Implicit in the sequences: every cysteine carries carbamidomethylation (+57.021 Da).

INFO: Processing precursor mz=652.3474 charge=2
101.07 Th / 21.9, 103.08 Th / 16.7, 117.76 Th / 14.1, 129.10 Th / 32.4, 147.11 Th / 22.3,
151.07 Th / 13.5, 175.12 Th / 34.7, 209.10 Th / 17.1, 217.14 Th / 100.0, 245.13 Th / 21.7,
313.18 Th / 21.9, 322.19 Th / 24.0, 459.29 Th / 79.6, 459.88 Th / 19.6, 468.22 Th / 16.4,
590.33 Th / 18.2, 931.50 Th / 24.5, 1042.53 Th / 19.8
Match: MLQNVQMPSKK (99%)
Monoisotopic mass: 1302.6788 Da
Share of listed intensity explained: 70%
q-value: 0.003
Source protein: Dipeptidyl peptidase 4 (DPP4, P27487)
Position in protein: 503-513
Measured neutral mass: 1302.680 Da
Order not shown by the fragments: M1-L2, N4-Q6, P8-K10
Fragment ions:
y1 147.11
y4 459.29
y5 590.33
y8 931.50
b2 245.13
y1-H2O 129.10
y9-NH3 1042.53
a2 217.14
int(PSK) 313.18
Q immonium 101.07

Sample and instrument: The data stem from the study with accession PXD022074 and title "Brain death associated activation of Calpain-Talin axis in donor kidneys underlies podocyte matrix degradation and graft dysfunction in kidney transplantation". Organism of origin: Homo sapiens. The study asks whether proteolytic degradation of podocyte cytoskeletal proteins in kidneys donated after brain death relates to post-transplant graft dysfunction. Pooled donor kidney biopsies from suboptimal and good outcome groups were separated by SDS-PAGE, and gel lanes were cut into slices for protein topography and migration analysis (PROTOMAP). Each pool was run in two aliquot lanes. Recorded for this sample: run type: fraction series; material: kidney cortex biopsy, pooled; fraction: gel slice 06. The peptides come from proteins digested with trypsin. The instrument in this experiment was Q Exactive HF.